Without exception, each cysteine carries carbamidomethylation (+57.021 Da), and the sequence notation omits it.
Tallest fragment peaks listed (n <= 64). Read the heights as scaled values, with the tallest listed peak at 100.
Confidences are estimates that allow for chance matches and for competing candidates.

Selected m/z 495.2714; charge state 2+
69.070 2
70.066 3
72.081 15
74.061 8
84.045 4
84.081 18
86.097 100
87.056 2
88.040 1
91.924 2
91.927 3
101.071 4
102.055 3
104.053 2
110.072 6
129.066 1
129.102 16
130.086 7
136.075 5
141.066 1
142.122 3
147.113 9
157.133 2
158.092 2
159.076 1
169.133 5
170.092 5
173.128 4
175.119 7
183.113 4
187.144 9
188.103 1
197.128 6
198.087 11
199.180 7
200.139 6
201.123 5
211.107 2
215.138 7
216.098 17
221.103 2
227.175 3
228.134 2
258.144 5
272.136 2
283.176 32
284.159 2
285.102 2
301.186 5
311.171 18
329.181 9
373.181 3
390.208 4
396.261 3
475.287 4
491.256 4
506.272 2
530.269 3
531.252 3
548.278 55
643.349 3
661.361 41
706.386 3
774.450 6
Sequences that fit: {"GGTILGTTNR": "99%"}
Modified residues: none
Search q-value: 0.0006
Taxon: Thermoclostridium stercorarium
Order taken from the database: G1-T3, T8-N9
Explained peaks:
86.097	imm. L/I
548.278	y5
661.361	y6
311.171	b4-H2O
216.098	b3
198.087	b3-H2O
187.144	int(TI-CO)
329.181	b4
74.061	imm. T
175.119	y1
215.138	int(TI)
199.180	int(IL-CO)
197.128	int(TI-H2O)
774.450	y7
301.186	a4
491.256	y4
390.208	y3
530.269	y5-H2O
373.181	y3-NH3
227.175	int(IL)
531.252	y5-NH3
643.349	y6-H2O
272.136	y2-NH3
87.056	a2
158.092	y1-NH3
141.066	int(GT-H2O)
188.103	a3
159.076	int(GT)

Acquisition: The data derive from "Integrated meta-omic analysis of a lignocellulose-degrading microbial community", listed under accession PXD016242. Proteolysis was carried out with trypsin. Fragmentation: HCD; instrument: Q Exactive.